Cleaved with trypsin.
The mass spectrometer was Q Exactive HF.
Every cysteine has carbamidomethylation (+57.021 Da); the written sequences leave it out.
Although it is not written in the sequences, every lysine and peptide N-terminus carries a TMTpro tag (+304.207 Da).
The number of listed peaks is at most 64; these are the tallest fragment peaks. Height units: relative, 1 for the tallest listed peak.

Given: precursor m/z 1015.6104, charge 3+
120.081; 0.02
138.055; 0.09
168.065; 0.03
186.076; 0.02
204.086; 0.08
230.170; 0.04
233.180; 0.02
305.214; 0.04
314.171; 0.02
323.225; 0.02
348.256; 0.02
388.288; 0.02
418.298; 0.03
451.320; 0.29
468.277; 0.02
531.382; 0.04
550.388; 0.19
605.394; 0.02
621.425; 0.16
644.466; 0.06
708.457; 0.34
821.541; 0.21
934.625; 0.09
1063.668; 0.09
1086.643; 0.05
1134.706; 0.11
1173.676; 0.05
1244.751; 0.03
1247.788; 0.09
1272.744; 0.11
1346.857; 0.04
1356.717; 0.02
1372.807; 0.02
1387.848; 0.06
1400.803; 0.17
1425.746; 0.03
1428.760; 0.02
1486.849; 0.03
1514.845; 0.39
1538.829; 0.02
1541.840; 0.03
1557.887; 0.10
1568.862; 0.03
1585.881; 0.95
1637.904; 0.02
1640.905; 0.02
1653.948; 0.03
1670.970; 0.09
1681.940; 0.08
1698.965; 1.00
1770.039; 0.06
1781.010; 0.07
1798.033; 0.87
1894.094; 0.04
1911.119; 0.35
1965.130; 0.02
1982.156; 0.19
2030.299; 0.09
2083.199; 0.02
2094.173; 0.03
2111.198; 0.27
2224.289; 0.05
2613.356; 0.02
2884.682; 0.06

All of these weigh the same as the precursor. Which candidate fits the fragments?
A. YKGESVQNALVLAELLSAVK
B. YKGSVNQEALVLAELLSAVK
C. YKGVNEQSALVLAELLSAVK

YKGESVQNALVLAELLSAVK, listed as A.

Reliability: very strong
Assignments: cleaved tag (305.21); internal LAE (314.17); y1 (451.32); b1 (468.28); y2 (550.39); y3 (621.43); y4 (708.46); y5 (821.54); y6 (934.63); y7 (1063.67); b4 (1086.64); y8 (1134.71); b5 (1173.68); a6 (1244.75); y9 (1247.79); b6 (1272.74); y10 (1346.86); a7 (1372.81); b7 (1400.80); a8 (1486.85); b8 (1514.85); a9 (1557.89); b9-NH3 (1568.86); b9 (1585.88); a10 (1670.97); b10-NH3 (1681.94); b10 (1698.97); a11 (1770.04); b11-NH3 (1781.01); b11 (1798.03); b12-NH3 (1894.09); b12 (1911.12); b13-NH3 (1965.13); b13 (1982.16); a14 (2083.20); b14-NH3 (2094.17); b14 (2111.20); b15 (2224.29)